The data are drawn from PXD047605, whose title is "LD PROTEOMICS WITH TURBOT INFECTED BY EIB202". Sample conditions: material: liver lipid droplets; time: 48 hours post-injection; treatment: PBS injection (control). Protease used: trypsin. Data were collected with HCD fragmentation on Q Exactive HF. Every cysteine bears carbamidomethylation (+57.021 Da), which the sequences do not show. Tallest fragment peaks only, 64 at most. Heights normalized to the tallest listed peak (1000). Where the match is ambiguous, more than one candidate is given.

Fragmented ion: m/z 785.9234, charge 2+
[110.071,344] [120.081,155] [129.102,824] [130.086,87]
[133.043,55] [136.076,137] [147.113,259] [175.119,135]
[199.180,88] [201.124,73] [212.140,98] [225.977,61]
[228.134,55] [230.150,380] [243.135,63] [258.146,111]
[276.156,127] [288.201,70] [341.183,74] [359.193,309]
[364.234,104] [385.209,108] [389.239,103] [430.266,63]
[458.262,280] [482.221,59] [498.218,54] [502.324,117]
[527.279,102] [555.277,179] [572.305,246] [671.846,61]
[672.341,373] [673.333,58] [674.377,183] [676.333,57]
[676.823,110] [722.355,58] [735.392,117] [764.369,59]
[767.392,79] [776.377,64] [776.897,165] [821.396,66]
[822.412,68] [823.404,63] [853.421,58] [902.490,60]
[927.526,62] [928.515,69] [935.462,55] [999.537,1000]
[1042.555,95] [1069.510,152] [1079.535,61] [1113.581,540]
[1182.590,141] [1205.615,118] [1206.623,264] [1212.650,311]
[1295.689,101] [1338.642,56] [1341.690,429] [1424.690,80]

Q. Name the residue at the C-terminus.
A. K (lysine).

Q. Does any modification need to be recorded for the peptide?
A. No reportable modification.

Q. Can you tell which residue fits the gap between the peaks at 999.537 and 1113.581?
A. It works out to 114.044, which fits asparagine (N) (residue mass 114.043).

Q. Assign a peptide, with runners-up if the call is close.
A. {"TKEVNPDIGDILEK": 0.99}

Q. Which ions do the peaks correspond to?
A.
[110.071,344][?] [120.081,155][?] [129.102,824][y1-H2O] [130.086,87][y1-NH3]
[133.043,55][?] [136.076,137][?] [147.113,259][y1] [175.119,135][?]
[199.180,88][?] [201.124,73][?] [212.140,98][b2-H2O] [225.977,61][?]
[228.134,55][?] [230.150,380][b2] [243.135,63][internal LE] [258.146,111][y2-H2O]
[276.156,127][y2] [288.201,70][?] [341.183,74][b3-H2O] [359.193,309][b3]
[364.234,104][?] [385.209,108][?] [389.239,103][y3] [430.266,63][a4]
[458.262,280][b4] [482.221,59][?] [498.218,54][internal PDIGD] [502.324,117][y4]
[527.279,102][?] [555.277,179][b5-NH3] [572.305,246][b5] [671.846,61][?]
[672.341,373][?] [673.333,58][?] [674.377,183][y6] [676.333,57][?]
[676.823,110][?] [722.355,58][?] [735.392,117][y13^2] [764.369,59][?]
[767.392,79][?] [776.377,64][?] [776.897,165][?] [821.396,66][?]
[822.412,68][?] [823.404,63][?] [853.421,58][?] [902.490,60][y8]
[927.526,62][?] [928.515,69][?] [935.462,55][?] [999.537,1000][y9]
[1042.555,95][?] [1069.510,152][b10] [1079.535,61][?] [1113.581,540][y10]
[1182.590,141][?] [1205.615,118][?] [1206.623,264][?] [1212.650,311][y11]
[1295.689,101][b12] [1338.642,56][?] [1341.690,429][y12] [1424.690,80][?]

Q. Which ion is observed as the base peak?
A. For m/z 999.537, the assignment is y9: the last 9 residues (PDIGDILEK), charge 1+.

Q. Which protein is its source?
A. Trifunctional enzyme subunit alpha, mitochondrial (hadhab, A0A8D3CEM1), residues 674 to 687; the same sequence is also encoded elsewhere (other genes: 1).

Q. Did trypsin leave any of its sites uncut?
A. 1 left uncut: after K2.